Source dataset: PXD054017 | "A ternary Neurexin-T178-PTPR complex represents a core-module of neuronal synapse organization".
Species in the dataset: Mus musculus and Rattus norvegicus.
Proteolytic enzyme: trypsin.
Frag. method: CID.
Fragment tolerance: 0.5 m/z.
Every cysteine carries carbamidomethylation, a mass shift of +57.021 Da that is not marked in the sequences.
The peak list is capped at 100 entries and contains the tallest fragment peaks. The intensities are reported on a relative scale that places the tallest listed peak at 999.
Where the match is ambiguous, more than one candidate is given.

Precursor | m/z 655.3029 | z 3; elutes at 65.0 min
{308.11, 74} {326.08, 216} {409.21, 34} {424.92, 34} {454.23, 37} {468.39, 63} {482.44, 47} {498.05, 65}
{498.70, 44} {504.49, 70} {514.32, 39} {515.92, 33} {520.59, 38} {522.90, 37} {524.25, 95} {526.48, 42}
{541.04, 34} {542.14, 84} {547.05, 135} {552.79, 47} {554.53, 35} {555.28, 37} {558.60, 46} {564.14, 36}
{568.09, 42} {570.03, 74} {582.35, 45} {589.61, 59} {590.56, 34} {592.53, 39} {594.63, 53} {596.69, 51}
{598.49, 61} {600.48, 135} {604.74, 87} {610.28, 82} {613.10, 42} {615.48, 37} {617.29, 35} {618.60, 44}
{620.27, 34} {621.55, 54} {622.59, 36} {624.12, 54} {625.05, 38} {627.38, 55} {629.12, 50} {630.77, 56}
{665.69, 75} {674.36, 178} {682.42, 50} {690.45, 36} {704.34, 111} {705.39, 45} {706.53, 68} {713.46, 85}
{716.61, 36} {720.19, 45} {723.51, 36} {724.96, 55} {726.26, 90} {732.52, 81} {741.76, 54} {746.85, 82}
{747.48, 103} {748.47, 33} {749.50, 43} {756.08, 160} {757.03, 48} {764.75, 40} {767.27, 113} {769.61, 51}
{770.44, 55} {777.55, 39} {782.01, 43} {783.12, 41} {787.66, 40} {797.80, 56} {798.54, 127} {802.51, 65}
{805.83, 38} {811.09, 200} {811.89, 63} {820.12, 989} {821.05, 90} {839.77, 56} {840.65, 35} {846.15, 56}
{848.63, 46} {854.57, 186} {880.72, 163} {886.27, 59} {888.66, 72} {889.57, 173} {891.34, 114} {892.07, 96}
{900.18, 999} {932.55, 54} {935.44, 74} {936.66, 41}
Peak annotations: 326.08 y2, 610.28 a5, 617.29 y4, 674.36 b12++, 704.34 y5, 705.39 y5 iso1, 746.85 b13-H2O++, 756.08 b13++, 811.09 b14-H2O++, 820.12 b14++, 880.72 y14++, 900.18 b15++, 935.44 b8
Proposed peptide: GFYNRPLSPDLSYQCF
Chance of being right: 99%
Other candidates: none in contention
Modifications: only the fixed ones | Molecular formula: C90H126N22O26S | Monoisotopic mass: 1962.8934 Da | Share of listed intensity explained: 39% | Measured neutral mass: 1962.887 Da | Cleavage: one end was not made by the enzyme